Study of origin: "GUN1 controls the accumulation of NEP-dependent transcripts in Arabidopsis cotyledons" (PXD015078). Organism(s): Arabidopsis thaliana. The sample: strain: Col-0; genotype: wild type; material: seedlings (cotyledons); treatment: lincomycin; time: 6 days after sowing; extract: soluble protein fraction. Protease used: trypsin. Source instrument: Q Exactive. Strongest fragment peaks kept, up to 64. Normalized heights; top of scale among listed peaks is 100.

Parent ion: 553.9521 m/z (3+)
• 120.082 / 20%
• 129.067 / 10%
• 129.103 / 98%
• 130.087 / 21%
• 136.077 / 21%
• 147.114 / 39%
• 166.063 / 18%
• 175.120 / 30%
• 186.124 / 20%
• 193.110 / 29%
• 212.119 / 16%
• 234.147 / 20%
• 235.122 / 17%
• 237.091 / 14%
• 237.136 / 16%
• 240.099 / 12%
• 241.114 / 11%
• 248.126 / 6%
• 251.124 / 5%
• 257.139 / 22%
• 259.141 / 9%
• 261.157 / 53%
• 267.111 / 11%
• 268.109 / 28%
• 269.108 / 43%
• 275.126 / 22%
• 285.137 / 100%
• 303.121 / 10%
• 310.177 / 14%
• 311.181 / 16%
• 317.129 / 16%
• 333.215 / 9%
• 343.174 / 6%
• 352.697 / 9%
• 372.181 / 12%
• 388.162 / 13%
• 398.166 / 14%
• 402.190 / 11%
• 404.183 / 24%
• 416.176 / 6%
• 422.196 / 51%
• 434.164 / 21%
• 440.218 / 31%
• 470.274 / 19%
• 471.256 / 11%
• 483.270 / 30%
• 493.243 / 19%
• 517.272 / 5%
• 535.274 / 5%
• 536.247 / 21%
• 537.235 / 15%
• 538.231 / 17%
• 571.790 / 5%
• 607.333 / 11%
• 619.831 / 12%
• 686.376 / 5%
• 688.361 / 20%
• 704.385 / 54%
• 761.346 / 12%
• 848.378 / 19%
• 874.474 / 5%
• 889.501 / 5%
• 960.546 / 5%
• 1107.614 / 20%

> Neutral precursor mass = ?
M = (m/z − 1.00728) × 3 = 1658.834 Da.

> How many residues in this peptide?
The peptide has 14 residues.

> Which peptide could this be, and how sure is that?
#1 FHHMFAGKPHHVSK (secure, 99%)

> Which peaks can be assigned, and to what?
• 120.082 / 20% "imm. F"
• 129.067 / 10% "?"
• 129.103 / 98% "y1-H2O"
• 130.087 / 21% "y1-NH3"
• 136.077 / 21% "?"
• 147.114 / 39% "y1"
• 166.063 / 18% "?"
• 175.120 / 30% "?"
• 186.124 / 20% "?"
• 193.110 / 29% "?"
• 212.119 / 16% "?"
• 234.147 / 20% "y2"
• 235.122 / 17% "?"
• 237.091 / 14% "?"
• 237.136 / 16% "?"
• 240.099 / 12% "?"
• 241.114 / 11% "?"
• 248.126 / 6% "?"
• 251.124 / 5% "?"
• 257.139 / 22% "a2"
• 259.141 / 9% "?"
• 261.157 / 53% "?"
• 267.111 / 11% "?"
• 268.109 / 28% "?"
• 269.108 / 43% "?"
• 275.126 / 22% "?"
• 285.137 / 100% "b2"
• 303.121 / 10% "?"
• 310.177 / 14% "?"
• 311.181 / 16% "?"
• 317.129 / 16% "?"
• 333.215 / 9% "y3"
• 343.174 / 6% "?"
• 352.697 / 9% "y6++"
• 372.181 / 12% "internal PHH"
• 388.162 / 13% "?"
• 398.166 / 14% "?"
• 402.190 / 11% "?"
• 404.183 / 24% "b3-H2O"
• 416.176 / 6% "internal HMF"
• 422.196 / 51% "b3"
• 434.164 / 21% "?"
• 440.218 / 31% "?"
• 470.274 / 19% "y4"
• 471.256 / 11% "?"
• 483.270 / 30% "?"
• 493.243 / 19% "?"
• 517.272 / 5% "?"
• 535.274 / 5% "?"
• 536.247 / 21% "?"
• 537.235 / 15% "?"
• 538.231 / 17% "?"
• 571.790 / 5% "?"
• 607.333 / 11% "y5"
• 619.831 / 12% "y11++"
• 686.376 / 5% "y6-H2O"
• 688.361 / 20% "y12++"
• 704.385 / 54% "y6"
• 761.346 / 12% "?"
• 848.378 / 19% "?"
• 874.474 / 5% "?"
• 889.501 / 5% "y8"
• 960.546 / 5% "y9"
• 1107.614 / 20% "y10"